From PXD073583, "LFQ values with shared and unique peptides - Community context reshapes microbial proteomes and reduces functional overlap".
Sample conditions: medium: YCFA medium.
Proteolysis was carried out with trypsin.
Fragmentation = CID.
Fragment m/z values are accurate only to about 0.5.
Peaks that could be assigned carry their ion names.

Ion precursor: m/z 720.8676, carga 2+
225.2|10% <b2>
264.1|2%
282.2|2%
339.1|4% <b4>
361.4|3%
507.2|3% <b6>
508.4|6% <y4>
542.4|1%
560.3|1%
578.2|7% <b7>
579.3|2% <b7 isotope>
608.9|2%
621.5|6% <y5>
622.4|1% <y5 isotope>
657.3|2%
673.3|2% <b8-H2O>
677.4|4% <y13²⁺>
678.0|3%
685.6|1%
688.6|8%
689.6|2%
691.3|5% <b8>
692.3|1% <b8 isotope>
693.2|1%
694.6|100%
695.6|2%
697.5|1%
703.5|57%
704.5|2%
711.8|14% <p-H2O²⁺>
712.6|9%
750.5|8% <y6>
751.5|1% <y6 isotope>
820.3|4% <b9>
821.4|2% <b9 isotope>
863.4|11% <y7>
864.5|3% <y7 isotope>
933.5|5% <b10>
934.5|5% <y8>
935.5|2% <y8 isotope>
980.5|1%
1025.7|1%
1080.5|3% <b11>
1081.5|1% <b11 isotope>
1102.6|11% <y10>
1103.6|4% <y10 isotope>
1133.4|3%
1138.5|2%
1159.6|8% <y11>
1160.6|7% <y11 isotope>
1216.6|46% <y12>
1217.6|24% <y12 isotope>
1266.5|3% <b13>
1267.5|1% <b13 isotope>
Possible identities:
1. SHGGPAAIEIFGER 99%
PTMs: none
Formula: C63H97N19O20
Mass error: +3.4 ppm
Share of listed intensity explained: 51%
Protein's organism: Butyrivibrio fibrisolvens
Neutral mass: 1439.721 Da